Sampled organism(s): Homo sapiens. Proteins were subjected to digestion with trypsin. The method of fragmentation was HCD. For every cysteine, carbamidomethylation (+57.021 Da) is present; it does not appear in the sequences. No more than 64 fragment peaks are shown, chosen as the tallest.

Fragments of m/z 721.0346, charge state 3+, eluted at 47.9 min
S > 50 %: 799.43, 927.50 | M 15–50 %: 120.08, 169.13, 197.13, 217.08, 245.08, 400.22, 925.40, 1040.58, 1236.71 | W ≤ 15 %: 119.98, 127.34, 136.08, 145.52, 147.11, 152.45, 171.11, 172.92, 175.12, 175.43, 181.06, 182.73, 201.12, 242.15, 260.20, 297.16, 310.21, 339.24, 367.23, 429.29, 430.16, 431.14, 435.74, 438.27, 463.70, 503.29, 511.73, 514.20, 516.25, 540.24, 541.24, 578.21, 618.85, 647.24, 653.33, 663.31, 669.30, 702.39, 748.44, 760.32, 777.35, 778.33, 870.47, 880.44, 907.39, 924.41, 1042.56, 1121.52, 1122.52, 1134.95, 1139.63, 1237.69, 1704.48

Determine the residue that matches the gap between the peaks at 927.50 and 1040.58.
Peak-to-peak difference 113.08; matches leucine or isoleucine (L/I), residue mass 113.08.

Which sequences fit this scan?
  DEQ[+0.9840]GFSLFPVIGAPAQNEIK (prob. 99%)

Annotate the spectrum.
imm(F) (120.08); y1 (147.11); internal PV-CO (169.13); internal IG (171.11); internal PV (197.13); internal SL (201.12); a2 (217.08); internal IGA (242.15); b2 (245.08); y2 (260.20); internal PAQ (297.16); internal PVI (310.21); internal PVIG (367.23); y7^2 (400.22); b4 (431.14); y8^2 (435.74); internal PVIGA (438.27); y4 (503.29); internal PAQNE (540.24); b5 (578.21); y12^2 (618.85); b6-H2O (647.24); internal PAQNEI (653.33); y6 (702.39); b7-H2O (760.32); b7 (778.33); y7 (799.43); y8 (870.47); b8-H2O (907.39); b8 (925.40); y9 (927.50); y10 (1040.58); b10 (1121.52); b10 13C (1122.52); y12 (1236.71)

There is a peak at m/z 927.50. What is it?
That peak, m/z 927.50, is y9: the last 9 residues (GAPAQNEIK), charge 1+.

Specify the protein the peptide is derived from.
Interleukin-1 receptor-like 1 (IL1RL1, Q01638), residues 204 to 223.